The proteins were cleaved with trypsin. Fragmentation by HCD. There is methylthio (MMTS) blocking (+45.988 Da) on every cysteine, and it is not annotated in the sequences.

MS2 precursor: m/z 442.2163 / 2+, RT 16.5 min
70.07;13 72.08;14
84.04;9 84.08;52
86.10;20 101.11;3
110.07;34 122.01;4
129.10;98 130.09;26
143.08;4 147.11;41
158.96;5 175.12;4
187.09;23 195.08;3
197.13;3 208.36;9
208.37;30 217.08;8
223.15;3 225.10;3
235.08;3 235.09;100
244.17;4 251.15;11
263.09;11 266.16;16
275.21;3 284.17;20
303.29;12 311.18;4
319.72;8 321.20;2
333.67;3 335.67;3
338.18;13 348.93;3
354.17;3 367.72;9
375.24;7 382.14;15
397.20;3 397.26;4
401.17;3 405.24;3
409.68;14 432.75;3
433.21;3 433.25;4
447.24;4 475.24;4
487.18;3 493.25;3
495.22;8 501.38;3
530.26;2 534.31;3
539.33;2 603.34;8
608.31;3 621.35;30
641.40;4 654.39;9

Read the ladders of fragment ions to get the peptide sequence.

With a charge of 2+, the precursor at m/z 442.2163 amounts to 882.418 Da as a neutral molecule.

y series from the C-terminal end, starting value H2O + H+ (19.018):
y1 147.11: +128.09 = K
y2 284.17: +137.06 = H
y3 397.26: +113.09 = L/I
y4 534.31: +137.05 = H
y5 621.35: +87.04 = S
Delta mass, final y ion to intact peptide (MH+): 262.08 = a gap consistent with C(+45.99) + L/I, or D + M(+15.99), or M + M

b ions, from the N-terminus, starting at a proton (1.007):
b2 263.09: +262.08 = a gap consistent with C(+45.99) + L/I, or D + F, or M + M
b4 487.18: +224.09 = a gap consistent with H + S
The gap from the last b ion to the whole peptide (MH+, less water) is 378.23, which corresponds to unidentified residues

These steps get as far as <gap 262.08>SHLHK, leaving the gaps open. L is written for L/I.

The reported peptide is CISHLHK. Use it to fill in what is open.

262.08 Da is C[Methylthio]I, whose residues add up to 262.081.
Its calculated mass is 882.420 Da, and the precursor gives 882.418.

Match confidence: high, 99%
Peak assignments:
- 84.08: immonium K-NH3
- 86.10: immonium L/I
- 101.11: immonium K
- 110.07: immonium H
- 122.01: a1+
- 129.10: y1-H2O+
- 130.09: y1-NH3+
- 147.11: y1+
- 223.15: internal HL-CO
- 225.10: internal SH
- 235.09: a2+
- 251.15: internal HL
- 263.09: b2+
- 266.16: y2-H2O+
- 284.17: y2+
- 311.18: y5++
- 338.18: internal ISH
- 367.72: y6++
- 397.26: y3+
- 433.21: parent-H2O++
- 475.24: internal SHLH
- 487.18: b4+
- 534.31: y4+
- 603.34: y5-H2O+
- 621.35: y5+